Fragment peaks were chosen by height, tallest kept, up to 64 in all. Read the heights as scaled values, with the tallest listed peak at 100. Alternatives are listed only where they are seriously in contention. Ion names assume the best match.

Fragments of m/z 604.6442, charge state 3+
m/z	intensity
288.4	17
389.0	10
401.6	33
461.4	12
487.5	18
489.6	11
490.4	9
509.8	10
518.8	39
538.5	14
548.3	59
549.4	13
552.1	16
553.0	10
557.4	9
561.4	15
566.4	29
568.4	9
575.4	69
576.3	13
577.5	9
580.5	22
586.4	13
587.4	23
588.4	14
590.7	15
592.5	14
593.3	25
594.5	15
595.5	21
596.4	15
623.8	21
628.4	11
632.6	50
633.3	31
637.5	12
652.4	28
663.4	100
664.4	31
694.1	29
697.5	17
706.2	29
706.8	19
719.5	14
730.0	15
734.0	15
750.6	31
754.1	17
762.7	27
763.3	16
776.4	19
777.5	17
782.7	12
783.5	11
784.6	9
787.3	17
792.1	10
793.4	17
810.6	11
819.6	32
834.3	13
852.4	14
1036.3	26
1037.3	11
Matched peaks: 288.4 is y2 +LR, 401.6 is y3 +I, 548.3 is y4 +F, 663.4 is y5 +D, 776.4 is y6 +L, 834.3 is b7, 461.4 is b8 2+ +S, 518.8 is b9 2+ +D, 575.4 is b10 2+ +L, 819.6 is b14 2+, 632.6 is b11 2+ or b5, 719.5 is b6 or y12-H2O 2+, 549.4 is y4 isotope
Rank 1: KVEQFSDSDLDFILR (99%)
PTMs: none
Molecular formula: C81H126N20O27
Precursor error: +0.4 ppm
Bond coverage: 8 of 14
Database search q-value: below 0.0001
Protein match: Arf-GAP domain-containing protein (BEMITA_LOCUS14047, A0A9P0AQF1)
Protein's organism: Bemisia tabaci
Stretches of unproven order: K1-D7

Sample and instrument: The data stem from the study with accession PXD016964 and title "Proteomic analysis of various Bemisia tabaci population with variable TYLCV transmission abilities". In terms of species, the sample is from Bemisia tabaci. Whole-body proteomes of nine laboratory-reared whitefly populations from two cryptic species (MEAM1 and MED) differing in their ability to transmit Tomato yellow leaf curl virus were compared. The aim was to find insect and bacterial symbiont proteins associated with efficient virus transmission, with three biological and three technical replicates per population. Conditions of this sample: material: whole adult insects; medium: cotton seedlings. The proteins had been digested by trypsin. These spectra were measured on LTQ Orbitrap Velos. Fragments were measured at unit resolution, so match them within 0.5 m/z.